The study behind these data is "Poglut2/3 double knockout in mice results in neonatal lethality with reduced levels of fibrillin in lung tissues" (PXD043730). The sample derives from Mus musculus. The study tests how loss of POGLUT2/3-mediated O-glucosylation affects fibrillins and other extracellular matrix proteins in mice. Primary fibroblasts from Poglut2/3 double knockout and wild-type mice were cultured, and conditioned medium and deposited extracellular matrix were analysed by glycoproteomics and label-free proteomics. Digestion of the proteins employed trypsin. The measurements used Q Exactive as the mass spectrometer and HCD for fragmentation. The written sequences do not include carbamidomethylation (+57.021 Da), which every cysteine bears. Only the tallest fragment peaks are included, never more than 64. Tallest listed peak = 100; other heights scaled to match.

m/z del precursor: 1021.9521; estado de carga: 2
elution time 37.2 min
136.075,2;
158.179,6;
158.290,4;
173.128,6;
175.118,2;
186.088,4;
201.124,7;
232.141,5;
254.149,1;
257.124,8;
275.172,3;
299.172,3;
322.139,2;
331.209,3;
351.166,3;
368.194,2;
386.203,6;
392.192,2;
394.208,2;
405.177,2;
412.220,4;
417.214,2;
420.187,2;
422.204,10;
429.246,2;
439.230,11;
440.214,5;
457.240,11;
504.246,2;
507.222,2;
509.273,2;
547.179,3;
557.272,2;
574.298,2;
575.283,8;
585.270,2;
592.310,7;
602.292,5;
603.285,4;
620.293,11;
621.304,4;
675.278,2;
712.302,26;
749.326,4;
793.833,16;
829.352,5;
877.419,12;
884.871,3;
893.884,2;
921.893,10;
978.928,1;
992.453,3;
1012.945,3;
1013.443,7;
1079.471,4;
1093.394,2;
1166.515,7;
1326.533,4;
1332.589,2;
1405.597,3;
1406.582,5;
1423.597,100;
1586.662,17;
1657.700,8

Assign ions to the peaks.
175.118 [y1] | 232.141 [y2] | 331.209 [y3] | 749.326 [y6] | 877.419 [y7] | 992.453 [y8] | 1079.471 [y9] | 1166.515 [y10] | 1326.533 [y11] | 1586.662 [y13] | 793.833 [y13 2+] | 1657.700 [y14] | 829.352 [y14 2+] | 921.893 [y16 2+] | 201.124 [b2] | 386.203 [b4] | 457.240 [b5] | 1423.597 [b13] | 712.302 [b13 2+] | 884.871 [y15-NH3 2+] | 368.194 [b4-H2O] | 439.230 [b5-H2O] | 440.214 [b5-NH3] | 602.292 [b6-H2O] | 603.285 [b6-NH3] | 1405.597 [b13-H2O] | 1406.582 [b13-NH3] | 173.128 [a2] | 429.246 [a5] | 1012.945 [precursor-H2O 2+] | 1013.443 [precursor-NH3 2+] | 186.088 [internal GQ] | 257.124 [internal GQA] | 299.172 [internal LGQ] | 420.187 [internal GQAY] | 547.179 [internal PCSSD] | 675.278 [internal PCSSDK] | 136.075 [imm(Y)]

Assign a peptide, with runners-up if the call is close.
#1 SLGQAYPCSSDKECEVGR: 99%

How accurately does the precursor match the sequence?
Calculation gives m/z 1021.9489, hence an error of +3.1 ppm.